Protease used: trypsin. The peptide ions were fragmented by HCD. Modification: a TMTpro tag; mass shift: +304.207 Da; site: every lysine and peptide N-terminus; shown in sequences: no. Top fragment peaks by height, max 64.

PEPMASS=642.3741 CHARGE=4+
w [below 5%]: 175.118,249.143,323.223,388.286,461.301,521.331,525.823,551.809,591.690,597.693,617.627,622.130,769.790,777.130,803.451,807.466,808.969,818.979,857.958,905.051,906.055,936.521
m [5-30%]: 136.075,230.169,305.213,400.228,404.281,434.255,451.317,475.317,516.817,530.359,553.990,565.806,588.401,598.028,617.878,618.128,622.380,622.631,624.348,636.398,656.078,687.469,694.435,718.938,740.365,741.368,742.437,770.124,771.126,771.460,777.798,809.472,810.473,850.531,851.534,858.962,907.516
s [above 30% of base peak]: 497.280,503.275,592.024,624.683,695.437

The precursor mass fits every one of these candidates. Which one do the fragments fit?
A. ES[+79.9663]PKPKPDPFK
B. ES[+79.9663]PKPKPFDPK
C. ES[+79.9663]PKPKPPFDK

The answer is A.

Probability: 0.99
Fragment assignments: y3 = 695.44, b8+++ = 624.68, b2-H3PO4 = 503.28, prec-H3PO4++++ = 617.88, y9+++ = 656.08, prec-H3PO4++++ isotope = 618.13, y7++ = 718.94, y1 = 451.32, y5 = 907.52, b4++ = 565.81, intact tag = 305.21, PK internal = 530.36, PKPD internal = 742.44, b6+++ = 553.99, b4-H3PO4++ = 516.82, b1 = 434.26, b8++ = 936.52